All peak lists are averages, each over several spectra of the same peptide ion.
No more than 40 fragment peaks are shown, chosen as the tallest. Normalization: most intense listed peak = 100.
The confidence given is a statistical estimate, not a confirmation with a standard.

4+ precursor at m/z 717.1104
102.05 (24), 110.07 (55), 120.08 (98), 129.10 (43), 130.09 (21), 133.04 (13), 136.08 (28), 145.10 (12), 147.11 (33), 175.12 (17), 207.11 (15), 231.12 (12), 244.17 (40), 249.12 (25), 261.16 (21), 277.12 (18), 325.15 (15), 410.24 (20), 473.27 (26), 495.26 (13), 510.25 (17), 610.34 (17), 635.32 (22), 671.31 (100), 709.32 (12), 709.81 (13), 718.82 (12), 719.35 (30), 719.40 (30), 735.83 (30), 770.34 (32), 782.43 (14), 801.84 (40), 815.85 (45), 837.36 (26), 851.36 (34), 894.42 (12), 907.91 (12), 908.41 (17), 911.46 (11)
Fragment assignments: 147.11 (y1 +K), 244.17 (y2 +P), 473.27 (y5 +GTA), 610.34 (y6 +H), 782.43 (y8 +AT), 911.46 (y9 +E), 129.10 (y1-H2O), 130.09 (y1-NH3), 894.42 (y9-NH3), 102.05 (imm. E), 110.07 (imm. H), 120.08 (imm. F)
Interpretation: AQVGGIGIAPGANIGDECALFEATHGTAPK, probability 0.60; or something else, probability 0.40

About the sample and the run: This one is from Escherichia coli. How were the ions fragmented? By HCD.